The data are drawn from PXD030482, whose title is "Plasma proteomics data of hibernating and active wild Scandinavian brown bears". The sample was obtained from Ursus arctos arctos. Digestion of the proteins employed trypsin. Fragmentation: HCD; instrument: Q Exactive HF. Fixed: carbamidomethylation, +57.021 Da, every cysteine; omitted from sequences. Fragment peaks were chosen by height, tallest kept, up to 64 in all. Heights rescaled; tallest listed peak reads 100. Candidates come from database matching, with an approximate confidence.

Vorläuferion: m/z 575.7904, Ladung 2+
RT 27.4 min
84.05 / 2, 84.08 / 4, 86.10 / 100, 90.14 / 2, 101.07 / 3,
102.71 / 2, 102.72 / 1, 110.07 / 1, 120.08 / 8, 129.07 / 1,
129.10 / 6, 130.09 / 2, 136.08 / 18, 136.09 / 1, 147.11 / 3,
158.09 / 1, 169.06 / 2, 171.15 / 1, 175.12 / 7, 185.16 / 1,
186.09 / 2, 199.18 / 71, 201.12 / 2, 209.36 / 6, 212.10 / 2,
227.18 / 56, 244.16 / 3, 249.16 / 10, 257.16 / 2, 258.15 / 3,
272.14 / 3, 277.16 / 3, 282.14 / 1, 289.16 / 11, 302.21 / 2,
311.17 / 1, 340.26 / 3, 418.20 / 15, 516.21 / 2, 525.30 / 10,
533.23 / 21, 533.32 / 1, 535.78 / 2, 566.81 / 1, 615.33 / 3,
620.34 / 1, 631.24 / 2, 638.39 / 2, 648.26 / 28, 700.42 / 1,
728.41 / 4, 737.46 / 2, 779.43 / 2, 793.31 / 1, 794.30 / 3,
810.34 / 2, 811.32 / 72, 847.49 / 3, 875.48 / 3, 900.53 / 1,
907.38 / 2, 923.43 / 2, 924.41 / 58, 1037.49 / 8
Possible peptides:
  LLIYN[Deamidated]DENR: 0.99
Mods: deamidation on N5
Precursor error: -0.3 ppm
Intensity explained: 83%
Bond coverage: 8 of 8
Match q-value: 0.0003
Ions assigned:
y1: 175.12
y2: 289.16
y3: 418.20
y4: 533.23
y5: 648.26
y6: 811.32
y7: 924.41
y8: 1037.49
b2: 227.18
b3: 340.26
y1-NH3: 158.09
y2-NH3: 272.14
y4-NH3: 516.21
y6-H2O: 793.31
y6-NH3: 794.30
y7-NH3: 907.38
a2: 199.18
internal IY-CO: 249.16
internal IY: 277.16
immonium E-H2O: 84.05
immonium L/I: 86.10
immonium Y: 136.08